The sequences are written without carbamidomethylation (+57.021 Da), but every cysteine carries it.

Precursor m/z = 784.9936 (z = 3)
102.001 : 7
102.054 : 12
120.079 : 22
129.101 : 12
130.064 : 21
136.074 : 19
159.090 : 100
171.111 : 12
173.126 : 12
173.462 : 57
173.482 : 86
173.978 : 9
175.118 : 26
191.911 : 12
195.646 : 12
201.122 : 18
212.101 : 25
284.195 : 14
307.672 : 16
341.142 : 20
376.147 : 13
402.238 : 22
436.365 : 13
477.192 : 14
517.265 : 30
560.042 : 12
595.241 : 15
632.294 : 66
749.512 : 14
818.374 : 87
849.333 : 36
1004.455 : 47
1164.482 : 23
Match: TPYDWGEPNECWWDDINR
Match probability: 0.99
Modified residues: only the fixed ones
Elemental formula: C105H137N27O34S
Intensity explained: 61%
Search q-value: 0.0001
Organism: Labeo rohita
Precursor neutral mass: 2351.959 Da
Order taken from the database: T1-D4, W5-E7, P8-E10, I16-N17
Peak annotations: Imm-E 102.05, Imm-Y 136.07, Imm-W 159.09, a2 171.11, y1 175.12, internal PN 212.10, internal EPN 341.14, internal PYD 376.15, y3 402.24, b4 477.19, y4 517.27, y5 632.29, y6 818.37, b7 849.33, y7 1004.46, y8 1164.48

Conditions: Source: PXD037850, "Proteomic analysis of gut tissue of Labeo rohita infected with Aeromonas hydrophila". Sample source (organism): Labeo rohita. Sample conditions: material: intestine tissue; treatment: vehicle (PBS injection); time: 48 hours post infection. Digested with trypsin. The measurements used Orbitrap Fusion as the mass spectrometer and HCD for fragmentation.